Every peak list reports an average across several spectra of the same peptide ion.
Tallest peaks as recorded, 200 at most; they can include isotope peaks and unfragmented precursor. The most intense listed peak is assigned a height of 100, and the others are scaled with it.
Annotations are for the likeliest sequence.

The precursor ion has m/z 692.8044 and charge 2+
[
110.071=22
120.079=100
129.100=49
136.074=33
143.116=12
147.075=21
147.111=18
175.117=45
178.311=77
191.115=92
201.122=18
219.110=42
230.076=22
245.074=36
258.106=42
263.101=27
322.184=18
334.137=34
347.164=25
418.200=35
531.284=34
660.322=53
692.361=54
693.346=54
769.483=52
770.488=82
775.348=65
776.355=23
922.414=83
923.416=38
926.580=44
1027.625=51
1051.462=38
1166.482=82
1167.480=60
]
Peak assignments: 175.12 y1 +R | 347.16 y3 +GD | 418.20 y4 +A | 531.28 y5 +L | 660.32 y6 +E | 775.35 y7 +D | 922.41 y8 +F | 1051.46 y9 +E | 1166.48 y10 +D | 219.11 b2 +AF | 334.14 b3 +D | 191.12 a2 | 245.07 DE internal | 263.10 FD internal | 120.08 imm F | 776.36 y7 iso1 | 923.42 y8 iso1 | 1167.48 y10 iso1
Top candidate: AFDEFDELAGDR
How sure: 99%
Calculated mass: 1383.5943 Da
Backbone bonds with an ion: 9 of 11
Order not shown by the fragments: A1-F2, G10-D11

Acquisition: This sample is of Escherichia coli origin. For these spectra the fragmentation method was HCD.